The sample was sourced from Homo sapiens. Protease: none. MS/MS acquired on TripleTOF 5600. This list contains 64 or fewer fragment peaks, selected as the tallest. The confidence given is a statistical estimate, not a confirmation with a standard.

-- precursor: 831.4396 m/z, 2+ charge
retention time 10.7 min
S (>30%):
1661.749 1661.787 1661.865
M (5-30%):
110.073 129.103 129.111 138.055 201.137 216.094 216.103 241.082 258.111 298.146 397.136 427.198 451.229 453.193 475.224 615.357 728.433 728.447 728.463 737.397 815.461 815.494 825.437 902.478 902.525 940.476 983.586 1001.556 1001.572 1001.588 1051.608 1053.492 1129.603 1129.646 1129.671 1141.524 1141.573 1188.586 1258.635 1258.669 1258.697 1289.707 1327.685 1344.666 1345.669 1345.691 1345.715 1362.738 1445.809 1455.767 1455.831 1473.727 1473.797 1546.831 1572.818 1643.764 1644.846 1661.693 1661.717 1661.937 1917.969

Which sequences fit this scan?
KTAKDALSSVQESQVA (secure, 99%)

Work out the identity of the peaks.
ion	m/z
b6	615.357
b7	728.433
b8	815.461
b9	902.478
b10	1001.556
b11	1129.603
b12	1258.669
b13-H2O	1327.685
y13-NH3	1344.666
y13-NH3 iso1	1345.669
b13	1345.691
b14-H2O	1455.767
b14	1473.727
b15	1572.818
precursor	1661.865

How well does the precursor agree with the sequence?
A theoretical m/z of 831.4389 puts the error at +0.9 ppm.

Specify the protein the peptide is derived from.
Apolipoprotein C-III (APOC3, P02656), residues 41 to 56.

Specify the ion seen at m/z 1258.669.
At m/z 1258.669 the ion is b12, which denotes the first 12 residues (KTAKDALSSVQE), charge 1+.

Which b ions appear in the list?
b6, b7, b8, b9, b10, b11, b12, b13, b14 and b15.